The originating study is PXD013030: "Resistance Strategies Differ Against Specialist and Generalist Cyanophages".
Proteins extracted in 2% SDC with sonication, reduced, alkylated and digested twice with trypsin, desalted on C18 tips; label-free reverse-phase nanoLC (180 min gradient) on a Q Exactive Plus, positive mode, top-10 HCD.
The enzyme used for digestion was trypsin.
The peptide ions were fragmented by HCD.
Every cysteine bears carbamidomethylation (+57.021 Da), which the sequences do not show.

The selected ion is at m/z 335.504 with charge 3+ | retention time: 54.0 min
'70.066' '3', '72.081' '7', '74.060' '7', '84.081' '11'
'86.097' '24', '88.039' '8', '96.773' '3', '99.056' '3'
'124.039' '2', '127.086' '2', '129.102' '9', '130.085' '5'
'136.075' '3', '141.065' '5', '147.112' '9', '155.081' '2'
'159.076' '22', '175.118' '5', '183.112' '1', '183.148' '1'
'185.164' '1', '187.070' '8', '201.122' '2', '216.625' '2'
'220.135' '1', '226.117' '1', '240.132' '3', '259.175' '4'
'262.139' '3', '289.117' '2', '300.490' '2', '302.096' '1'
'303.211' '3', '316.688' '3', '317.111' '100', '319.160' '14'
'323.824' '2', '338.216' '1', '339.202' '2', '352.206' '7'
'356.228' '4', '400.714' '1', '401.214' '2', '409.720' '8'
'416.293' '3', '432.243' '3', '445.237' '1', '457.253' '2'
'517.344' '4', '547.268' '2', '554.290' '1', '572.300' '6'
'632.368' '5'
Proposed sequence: DADADTLKR [very strong]
Neutral mass: 1003.490 Da; Residues the ladder does not order: none
What each peak is: immonium T = 74.060, immonium K-NH3 = 84.081, immonium L/I = 86.097, a1 = 88.039, a2 = 159.076, y1 = 175.118, b2 = 187.070, y4++ = 259.175, b3 = 302.096, y2 = 303.211, y5++ = 316.688, y6++ = 352.206, y7-H2O++ = 400.714, y7++ = 409.720, y3 = 416.293, y8++ = 445.237, y4 = 517.344, y5 = 632.368